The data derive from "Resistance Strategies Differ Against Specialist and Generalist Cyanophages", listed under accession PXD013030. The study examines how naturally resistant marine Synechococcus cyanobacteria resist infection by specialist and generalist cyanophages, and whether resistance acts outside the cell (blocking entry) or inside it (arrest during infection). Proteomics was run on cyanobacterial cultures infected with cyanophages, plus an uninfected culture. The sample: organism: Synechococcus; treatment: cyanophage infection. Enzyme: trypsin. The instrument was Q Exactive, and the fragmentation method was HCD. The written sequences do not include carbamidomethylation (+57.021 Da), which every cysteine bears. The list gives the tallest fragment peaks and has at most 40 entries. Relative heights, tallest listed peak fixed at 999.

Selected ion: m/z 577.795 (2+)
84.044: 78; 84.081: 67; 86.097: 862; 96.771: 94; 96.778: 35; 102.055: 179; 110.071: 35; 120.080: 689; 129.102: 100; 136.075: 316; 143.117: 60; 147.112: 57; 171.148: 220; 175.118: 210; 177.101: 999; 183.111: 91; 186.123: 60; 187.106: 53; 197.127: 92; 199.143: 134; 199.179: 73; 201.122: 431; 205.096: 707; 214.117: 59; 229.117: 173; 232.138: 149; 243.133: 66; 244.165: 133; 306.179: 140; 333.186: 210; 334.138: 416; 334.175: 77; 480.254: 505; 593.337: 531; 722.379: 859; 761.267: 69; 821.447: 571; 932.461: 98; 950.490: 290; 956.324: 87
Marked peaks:
y1 175.118
y2 232.138
y3 333.186
y4 480.254
y5 593.337
y6 722.379
y7 821.447
y8 950.490
b2 205.096
b3 334.138
a2 177.101
int(EV-CO) 201.122
int(EV) 229.117
int(EL) 243.133
immonium E-H2O 84.044
immonium L/I 86.097
immonium E 102.055
immonium F 120.080
Proposed sequence: GFEVELFTGR
Match confidence: very strong
Molecular formula: C53H79N13O16 | Intensity explained: 79% | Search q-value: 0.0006 | Measured neutral mass: 1153.575 Da | Residues the ladder does not order: G1-F2